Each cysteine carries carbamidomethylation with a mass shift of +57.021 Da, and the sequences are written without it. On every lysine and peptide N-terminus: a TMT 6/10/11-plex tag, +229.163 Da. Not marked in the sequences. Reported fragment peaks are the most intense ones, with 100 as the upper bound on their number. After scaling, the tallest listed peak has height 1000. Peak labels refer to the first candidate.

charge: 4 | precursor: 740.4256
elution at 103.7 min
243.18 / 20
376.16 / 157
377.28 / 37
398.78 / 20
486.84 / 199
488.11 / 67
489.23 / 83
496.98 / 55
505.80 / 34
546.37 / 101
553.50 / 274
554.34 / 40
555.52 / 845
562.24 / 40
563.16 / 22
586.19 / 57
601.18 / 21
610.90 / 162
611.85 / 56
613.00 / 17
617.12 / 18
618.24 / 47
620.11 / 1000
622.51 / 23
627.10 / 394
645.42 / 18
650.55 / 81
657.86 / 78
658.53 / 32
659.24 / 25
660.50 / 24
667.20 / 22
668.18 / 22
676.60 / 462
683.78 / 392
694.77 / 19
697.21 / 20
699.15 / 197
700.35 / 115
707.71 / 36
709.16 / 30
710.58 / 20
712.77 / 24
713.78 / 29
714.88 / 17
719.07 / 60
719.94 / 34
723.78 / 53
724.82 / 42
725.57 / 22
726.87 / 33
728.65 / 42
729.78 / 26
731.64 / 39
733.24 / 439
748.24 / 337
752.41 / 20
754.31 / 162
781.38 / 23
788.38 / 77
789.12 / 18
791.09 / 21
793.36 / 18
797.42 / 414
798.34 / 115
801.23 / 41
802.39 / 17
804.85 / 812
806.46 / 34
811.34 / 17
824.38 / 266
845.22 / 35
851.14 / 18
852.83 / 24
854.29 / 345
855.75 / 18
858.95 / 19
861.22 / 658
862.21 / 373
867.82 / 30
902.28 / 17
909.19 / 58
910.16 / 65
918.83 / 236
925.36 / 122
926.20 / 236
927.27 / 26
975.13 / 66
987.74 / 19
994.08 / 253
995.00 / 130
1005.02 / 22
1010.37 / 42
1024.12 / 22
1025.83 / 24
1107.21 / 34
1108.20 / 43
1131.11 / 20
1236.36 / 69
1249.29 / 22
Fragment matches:
* 376.16 = y_1 +K
* 489.23 = y_2 +L
* 618.24 = y_3 +E
* 620.11 = y_8++
* 733.24 = y_10++ +IL
* 797.42 = y_11++ +E
* 854.29 = y_12++ +L
* 918.83 = y_13++ +E
* 650.55 = y_14+++ +L
* 754.31 = y_17+++ +PLT
* 586.19 = b_3 +QEV
* 699.15 = b_4 +L
* 1010.37 = b_7 +PLT
* 748.24 = b_11++
* 804.85 = b_12++ +I
* 861.22 = b_13++ +L
* 925.36 = b_14++ +E
* 994.08 = b_15++ +H
* 601.18 = y_3-NH3
* 486.84 = y_6++ or b_2
* 683.78 = b_10++ or y_15+++
* 377.28 = y_1 M+1
* 700.35 = b_4 M+1
Leading candidate: QEVLPLTLELEILEHPQEELK
Confidence in the match: 0.99
Precursor mass error: +0.1 ppm | Intensity explained: 53% | Backbone bonds with an ion: 14 of 20 | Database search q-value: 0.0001 | Protein's organism: Mus musculus

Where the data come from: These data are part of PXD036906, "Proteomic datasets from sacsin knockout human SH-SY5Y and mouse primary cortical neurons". Derived from Mus musculus. Digestion enzyme: trypsin. Precursors were fragmented using CID. Fragment masses are of low resolution, good to about 0.5 m/z.